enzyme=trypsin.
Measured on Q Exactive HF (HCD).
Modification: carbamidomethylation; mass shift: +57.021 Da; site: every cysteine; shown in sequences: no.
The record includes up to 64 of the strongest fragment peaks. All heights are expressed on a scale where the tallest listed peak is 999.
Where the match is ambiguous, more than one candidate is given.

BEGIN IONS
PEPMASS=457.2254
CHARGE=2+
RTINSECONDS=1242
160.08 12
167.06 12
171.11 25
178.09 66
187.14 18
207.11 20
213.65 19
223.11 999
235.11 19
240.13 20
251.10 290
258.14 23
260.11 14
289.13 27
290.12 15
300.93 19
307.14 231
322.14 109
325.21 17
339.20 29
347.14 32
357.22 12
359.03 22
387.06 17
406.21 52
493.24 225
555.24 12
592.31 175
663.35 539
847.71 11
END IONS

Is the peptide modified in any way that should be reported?
None to report.

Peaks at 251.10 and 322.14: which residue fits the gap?
The two peaks differ by 71.04; this matches alanine (A), residue mass 71.04.

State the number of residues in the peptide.
Number of residues: 8.

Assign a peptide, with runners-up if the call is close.
  SYAVSVCK [99%]

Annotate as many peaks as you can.
223.11 → a2
663.35 → y6
251.10 → b2
307.14 → y2
493.24 → y4
592.31 → y5
322.14 → b3
406.21 → y3
347.14 → internal SVC
289.13 → y2-H2O
171.11 → internal AV
258.14 → internal AVS
207.11 → internal YA-CO
240.13 → internal AVS-H2O
235.11 → internal YA
290.12 → y2-NH3
260.11 → internal VC
357.22 → internal AVSV